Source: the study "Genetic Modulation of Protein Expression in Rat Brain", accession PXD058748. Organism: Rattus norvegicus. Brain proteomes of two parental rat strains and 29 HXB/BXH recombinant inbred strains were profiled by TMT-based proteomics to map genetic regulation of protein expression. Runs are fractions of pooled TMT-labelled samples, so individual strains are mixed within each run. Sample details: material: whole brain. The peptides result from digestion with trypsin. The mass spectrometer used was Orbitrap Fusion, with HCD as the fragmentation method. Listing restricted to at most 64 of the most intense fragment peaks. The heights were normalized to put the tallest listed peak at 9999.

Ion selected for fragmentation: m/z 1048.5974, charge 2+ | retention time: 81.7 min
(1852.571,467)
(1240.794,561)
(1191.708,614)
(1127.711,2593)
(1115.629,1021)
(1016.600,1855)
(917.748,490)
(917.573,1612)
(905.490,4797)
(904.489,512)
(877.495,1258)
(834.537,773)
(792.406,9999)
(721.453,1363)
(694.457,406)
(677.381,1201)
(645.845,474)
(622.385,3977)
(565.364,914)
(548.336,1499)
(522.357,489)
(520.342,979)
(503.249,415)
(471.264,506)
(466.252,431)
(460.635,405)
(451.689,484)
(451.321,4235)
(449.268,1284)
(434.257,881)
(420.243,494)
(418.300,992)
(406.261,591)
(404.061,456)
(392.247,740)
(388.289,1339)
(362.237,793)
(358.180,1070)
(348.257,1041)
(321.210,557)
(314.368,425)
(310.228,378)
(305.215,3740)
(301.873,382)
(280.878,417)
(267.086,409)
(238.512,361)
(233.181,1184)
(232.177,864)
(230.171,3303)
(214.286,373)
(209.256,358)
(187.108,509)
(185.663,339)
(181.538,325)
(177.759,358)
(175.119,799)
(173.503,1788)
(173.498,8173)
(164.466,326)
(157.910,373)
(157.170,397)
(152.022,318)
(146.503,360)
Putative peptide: (tmtpro)-GSVEDIPIM(ox)LVGNK(tmtpro)
Certainty: 99%
Next best: none
Mods: a TMTpro tag on the N-terminus, oxidation on M9 and a TMTpro tag on K14
Bond coverage: 12 of 13
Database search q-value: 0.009
Protein: DIRAS family GTPase 1 (Diras1, D4A304)
Location: 109-122
Protein's organism: Rattus norvegicus
Order not fixed by the main ion series: P7-I8
Ions assigned:
(1852.571,467) [?]
(1240.794,561) [y9-CH4SO]
(1191.708,614) [y8]
(1127.711,2593) [y8-CH4SO]
(1115.629,1021) [b8]
(1016.600,1855) [precursor-CH4SO 2+]
(917.748,490) [?]
(917.573,1612) [y6-CH4SO]
(905.490,4797) [b6]
(904.489,512) [?]
(877.495,1258) [a6]
(834.537,773) [y5]
(792.406,9999) [b5]
(721.453,1363) [y4]
(694.457,406) [?]
(677.381,1201) [b4]
(645.845,474) [?]
(622.385,3977) [y3]
(565.364,914) [y2]
(548.336,1499) [b3]
(522.357,489) [?]
(520.342,979) [a3]
(503.249,415) [?]
(471.264,506) [IPIM(ox) internal]
(466.252,431) [?]
(460.635,405) [?]
(451.689,484) [?]
(451.321,4235) [y1]
(449.268,1284) [b2]
(434.257,881) [?]
(420.243,494) [?]
(418.300,992) [?]
(406.261,591) [?]
(404.061,456) [?]
(392.247,740) [?]
(388.289,1339) [?]
(362.237,793) [b1]
(358.180,1070) [PIM(ox) internal]
(348.257,1041) [?]
(321.210,557) [?]
(314.368,425) [?]
(310.228,378) [?]
(305.215,3740) [whole tag]
(301.873,382) [?]
(280.878,417) [?]
(267.086,409) [?]
(238.512,361) [?]
(233.181,1184) [?]
(232.177,864) [?]
(230.171,3303) [?]
(214.286,373) [?]
(209.256,358) [?]
(187.108,509) [SV internal]
(185.663,339) [?]
(181.538,325) [?]
(177.759,358) [?]
(175.119,799) [?]
(173.503,1788) [?]
(173.498,8173) [?]
(164.466,326) [?]
(157.910,373) [?]
(157.170,397) [?]
(152.022,318) [?]
(146.503,360) [?]